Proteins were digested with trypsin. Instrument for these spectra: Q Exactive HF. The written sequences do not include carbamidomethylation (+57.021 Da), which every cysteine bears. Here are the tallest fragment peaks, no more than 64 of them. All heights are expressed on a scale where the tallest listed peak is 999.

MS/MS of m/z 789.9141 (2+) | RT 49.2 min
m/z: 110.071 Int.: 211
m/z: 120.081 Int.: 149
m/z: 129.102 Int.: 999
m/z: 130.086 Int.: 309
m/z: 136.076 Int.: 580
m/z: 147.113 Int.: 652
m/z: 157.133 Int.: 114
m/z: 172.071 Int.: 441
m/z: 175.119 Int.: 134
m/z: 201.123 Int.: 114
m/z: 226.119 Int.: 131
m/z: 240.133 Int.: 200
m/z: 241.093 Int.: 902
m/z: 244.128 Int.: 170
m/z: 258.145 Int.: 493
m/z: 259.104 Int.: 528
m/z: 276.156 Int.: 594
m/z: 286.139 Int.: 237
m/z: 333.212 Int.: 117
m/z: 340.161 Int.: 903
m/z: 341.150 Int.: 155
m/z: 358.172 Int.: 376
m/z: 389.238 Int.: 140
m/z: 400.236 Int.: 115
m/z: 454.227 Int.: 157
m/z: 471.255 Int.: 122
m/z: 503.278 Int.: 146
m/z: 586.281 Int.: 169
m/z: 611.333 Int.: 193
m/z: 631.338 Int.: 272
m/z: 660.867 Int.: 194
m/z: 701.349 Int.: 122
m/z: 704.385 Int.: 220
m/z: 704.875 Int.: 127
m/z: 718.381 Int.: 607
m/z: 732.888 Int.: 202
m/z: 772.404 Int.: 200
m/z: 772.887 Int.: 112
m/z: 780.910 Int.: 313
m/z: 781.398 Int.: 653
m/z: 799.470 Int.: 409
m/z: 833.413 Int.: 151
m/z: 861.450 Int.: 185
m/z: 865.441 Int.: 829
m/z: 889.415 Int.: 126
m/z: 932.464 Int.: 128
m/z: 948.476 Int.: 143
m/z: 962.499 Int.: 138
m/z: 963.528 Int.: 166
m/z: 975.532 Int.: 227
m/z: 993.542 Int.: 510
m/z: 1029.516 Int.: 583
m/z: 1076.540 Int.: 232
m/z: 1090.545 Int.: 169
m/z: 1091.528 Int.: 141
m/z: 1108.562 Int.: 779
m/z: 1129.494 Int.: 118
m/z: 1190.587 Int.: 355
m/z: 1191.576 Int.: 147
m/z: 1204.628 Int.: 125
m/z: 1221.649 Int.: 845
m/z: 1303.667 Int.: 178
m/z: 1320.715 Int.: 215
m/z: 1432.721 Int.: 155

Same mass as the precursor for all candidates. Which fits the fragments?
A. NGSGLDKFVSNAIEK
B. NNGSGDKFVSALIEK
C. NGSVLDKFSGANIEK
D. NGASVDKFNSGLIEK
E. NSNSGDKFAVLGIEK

NGSVLDKFSGANIEK, listed as C. The b and y ion matches total 12 for A, 7 for B, 26 for C, 9 for D and 7 for E.

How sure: probable
Assigned peaks: 147.113 [y1], 276.156 [y2], 389.238 [y3], 503.278 [y4], 631.338 [y6], 718.381 [y7], 865.441 [y8], 993.542 [y9], 1108.562 [y10], 1221.649 [y11], 611.333 [y11++], 1320.715 [y12], 660.867 [y12++], 704.385 [y13++], 732.888 [y14++], 172.071 [b2], 259.104 [b3], 358.172 [b4], 471.255 [b5], 586.281 [b6], 861.450 [b8], 948.476 [b9], 1076.540 [b11], 1190.587 [b12], 1303.667 [b13], 1432.721 [b14], 129.102 [y1-H2O], 130.086 [y1-NH3], 258.145 [y2-H2O], 701.349 [y7-NH3], 975.532 [y9-H2O], 1090.545 [y10-H2O], 1091.528 [y10-NH3], 1204.628 [y11-NH3], 241.093 [b3-H2O], 340.161 [b4-H2O], 341.150 [b4-NH3], 454.227 [b5-NH3], 780.910 [p-H2O++], 781.398 [p-NH3++], 244.128 [DK internal], 120.081 [immonium F]